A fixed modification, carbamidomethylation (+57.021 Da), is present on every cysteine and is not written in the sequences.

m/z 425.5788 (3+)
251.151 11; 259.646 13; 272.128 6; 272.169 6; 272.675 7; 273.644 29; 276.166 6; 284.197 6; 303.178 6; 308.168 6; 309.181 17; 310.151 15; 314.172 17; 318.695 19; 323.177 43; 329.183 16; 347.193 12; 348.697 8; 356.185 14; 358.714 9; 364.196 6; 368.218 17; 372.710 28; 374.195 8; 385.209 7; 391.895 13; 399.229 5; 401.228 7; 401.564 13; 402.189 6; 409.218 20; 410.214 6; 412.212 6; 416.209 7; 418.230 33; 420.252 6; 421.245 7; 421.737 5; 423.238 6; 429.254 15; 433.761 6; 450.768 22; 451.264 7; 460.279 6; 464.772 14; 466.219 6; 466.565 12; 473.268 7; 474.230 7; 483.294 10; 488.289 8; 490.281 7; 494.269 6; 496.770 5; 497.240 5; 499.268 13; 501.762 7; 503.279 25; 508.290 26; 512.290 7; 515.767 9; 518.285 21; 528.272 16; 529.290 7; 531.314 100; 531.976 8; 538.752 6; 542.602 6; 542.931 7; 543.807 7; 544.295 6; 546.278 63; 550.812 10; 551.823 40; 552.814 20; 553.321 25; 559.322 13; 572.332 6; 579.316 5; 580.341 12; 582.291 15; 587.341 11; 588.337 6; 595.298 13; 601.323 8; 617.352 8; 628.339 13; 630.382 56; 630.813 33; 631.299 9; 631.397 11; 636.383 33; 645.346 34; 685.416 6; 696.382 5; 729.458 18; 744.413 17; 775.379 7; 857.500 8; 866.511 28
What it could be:
1) TAHVHVVLAEAK (confident, 99%)
Modifications: none
Formula: C57H95N17O16
Backbone bonds with an ion: 10 of 11
Source protein: Large ribosomal subunit protein uL22 (rplV, Q1D770)
Protein's organism: Myxococcus xanthus
Observed mass: 1273.715 Da
Assignments: y3 at 347.19; y4 at 418.23; y5 at 531.31; y6 at 630.38; y7 at 729.46; y8 at 866.51; y8^2 at 433.76; y9^2 at 483.29; y10^2 at 551.82; y10^3 at 368.22; y11^2 at 587.34; y11^3 at 391.90; b3 at 310.15; b4 at 409.22; b5 at 546.28; b5^2 at 273.64; b6 at 645.35; b6^2 at 323.18; b7 at 744.41; b7^2 at 372.71; b8 at 857.50; b8^2 at 429.25; b9^2 at 464.77; b10^2 at 529.29; y3-H2O at 329.18; b5-H2O at 528.27; b6-H2O^2 at 314.17; b8-H2O^2 at 420.25; a5 at 518.29; a6 at 617.35; int(VLA) at 284.20; int(HVH) at 374.20; int(LAEA) at 385.21

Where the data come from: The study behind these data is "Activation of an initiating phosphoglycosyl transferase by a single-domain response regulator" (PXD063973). The sample derives from Myxococcus xanthus DK 1622. Recorded for this sample: strain: DK1622 background; material: cells. Proteins were cut into peptides with trypsin. Acquisition details: instrument Orbitrap Exploris 480, fragmentation HCD.